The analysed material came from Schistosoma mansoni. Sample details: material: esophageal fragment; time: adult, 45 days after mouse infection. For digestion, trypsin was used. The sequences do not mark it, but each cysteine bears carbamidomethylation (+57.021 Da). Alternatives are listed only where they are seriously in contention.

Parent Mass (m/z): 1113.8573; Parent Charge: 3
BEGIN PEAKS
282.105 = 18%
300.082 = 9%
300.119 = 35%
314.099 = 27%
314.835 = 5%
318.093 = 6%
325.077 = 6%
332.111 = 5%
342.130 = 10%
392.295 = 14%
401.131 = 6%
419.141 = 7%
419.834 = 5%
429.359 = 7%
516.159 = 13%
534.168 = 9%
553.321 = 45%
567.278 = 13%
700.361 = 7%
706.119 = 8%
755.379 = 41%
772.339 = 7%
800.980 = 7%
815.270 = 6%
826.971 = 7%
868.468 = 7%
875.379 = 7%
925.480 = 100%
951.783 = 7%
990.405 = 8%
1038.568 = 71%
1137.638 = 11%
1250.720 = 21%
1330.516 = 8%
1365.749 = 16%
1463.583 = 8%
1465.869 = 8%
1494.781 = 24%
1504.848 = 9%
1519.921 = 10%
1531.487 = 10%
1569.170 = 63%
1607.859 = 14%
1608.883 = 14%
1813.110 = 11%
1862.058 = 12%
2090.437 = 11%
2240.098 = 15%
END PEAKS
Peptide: DTDSDPSDPGLPDEYQLEDLVLGISDHIQR
Match confidence: very likely, 90%
Theoretical neutral mass: 3338.5426 Da; Intensity explained: 61%; Cleavages seen: 12 of 29; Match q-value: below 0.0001; Protein match: Coatomer subunit gamma (G4V6J3); Residues: 760-789; Species: Schistosoma mansoni; Residues the ladder does not order: D1-D3, P6-L17, S25-D26, H27-R30
Assigned peaks: [(300.08, "internal DSD-H2O"), (300.12, "internal SDP"), (314.10, "b3-H2O"), (318.09, "internal DSD"), (332.11, "b3"), (342.13, "internal PDE"), (401.13, "b4-H2O"), (419.14, "b4"), (516.16, "b5-H2O"), (534.17, "b5"), (553.32, "y4"), (567.28, "internal PSDPGL"), (755.38, "y6"), (815.27, "b8-H2O"), (868.47, "y7"), (925.48, "y8"), (1038.57, "y9"), (1137.64, "y10"), (1250.72, "y11"), (1365.75, "y12"), (1494.78, "y13")]